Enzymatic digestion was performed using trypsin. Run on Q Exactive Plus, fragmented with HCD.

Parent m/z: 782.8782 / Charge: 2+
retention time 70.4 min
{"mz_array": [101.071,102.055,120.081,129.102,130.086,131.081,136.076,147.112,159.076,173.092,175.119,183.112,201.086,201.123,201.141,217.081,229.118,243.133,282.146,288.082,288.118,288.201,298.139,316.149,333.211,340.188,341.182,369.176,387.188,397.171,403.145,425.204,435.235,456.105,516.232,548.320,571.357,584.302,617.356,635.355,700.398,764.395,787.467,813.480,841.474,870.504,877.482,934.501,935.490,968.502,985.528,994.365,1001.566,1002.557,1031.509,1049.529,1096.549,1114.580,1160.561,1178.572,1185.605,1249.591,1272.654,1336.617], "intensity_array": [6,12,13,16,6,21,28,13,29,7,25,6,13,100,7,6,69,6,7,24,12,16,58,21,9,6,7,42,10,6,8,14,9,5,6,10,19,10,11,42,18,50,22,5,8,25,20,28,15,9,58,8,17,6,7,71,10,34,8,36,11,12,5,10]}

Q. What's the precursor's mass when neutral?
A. That works out to 1563.742 Da: (m/z − 1.00728) × 2.

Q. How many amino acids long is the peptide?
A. 14 residues.

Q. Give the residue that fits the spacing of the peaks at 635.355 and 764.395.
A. A difference of 129.040 is observed; it matches glutamate (E), residue mass 129.043.

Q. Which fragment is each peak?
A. imm(E) (102.06), int. SA-28 (131.08), int. SA (159.08), int. AE-28 (173.09), y1 (175.12), int. AE (201.09), a2 (201.12), int. ES (217.08), b2 (229.12), int. LE (243.13), int. SAE (288.12), y2 (288.20), b3-18 (298.14), b3 (316.15), b4-18 (369.18), b4 (387.19), int. SAEN[Deamidated] (403.15), y3 (435.24), b5 (516.23), y4 (548.32), y5-64 (571.36), y5 (635.36), y6-64 (700.40), y6 (764.40), y7-64 (813.48), y8-64 (870.50), y7 (877.48), y8 (934.50), y9-64 (985.53), y9-18 (1031.51), y9 (1049.53), y10-18 (1160.56), y10 (1178.57), y11-64 (1185.61), y11 (1249.59), y12 (1336.62)

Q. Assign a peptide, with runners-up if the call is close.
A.
1. DLSAEN[Deamidated]GLESLM[Oxidation]LR	98%

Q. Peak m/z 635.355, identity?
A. The ion at m/z 635.355 is y5, corresponding to the last 5 residues (SLMLR), charge 1+.

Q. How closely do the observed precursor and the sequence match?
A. Referenced to the computed m/z of 782.8798, the error is -2.0 ppm.